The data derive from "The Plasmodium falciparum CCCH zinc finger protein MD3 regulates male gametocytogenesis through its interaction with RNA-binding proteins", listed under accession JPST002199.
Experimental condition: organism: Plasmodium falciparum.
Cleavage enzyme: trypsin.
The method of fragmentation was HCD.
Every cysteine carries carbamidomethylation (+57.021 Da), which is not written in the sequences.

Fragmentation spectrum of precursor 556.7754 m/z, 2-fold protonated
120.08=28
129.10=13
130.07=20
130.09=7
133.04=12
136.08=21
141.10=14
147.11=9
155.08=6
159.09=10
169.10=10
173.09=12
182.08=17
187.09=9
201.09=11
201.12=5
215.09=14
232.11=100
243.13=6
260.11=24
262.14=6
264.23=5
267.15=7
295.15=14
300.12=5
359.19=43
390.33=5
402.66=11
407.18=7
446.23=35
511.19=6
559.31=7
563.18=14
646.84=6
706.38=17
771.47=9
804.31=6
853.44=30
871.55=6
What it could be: {"CVFFISPDK": "99%"}
Mods: only the fixed ones
Elemental formula: C52H77N11O14S
Precursor mass error: -0.9 ppm
Intensity explained: 62%
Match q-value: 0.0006
Labelled peaks:
120.08  imm(F)
129.10  y1-18
130.09  y1-17
133.04  a1
147.11  y1
232.11  a2
260.11  b2
262.14  y2
267.15  int. FF-28
295.15  int. FF
300.12  int. SPD
359.19  y3
407.18  b3
446.23  y4
559.31  y5
706.38  y6
853.44  y7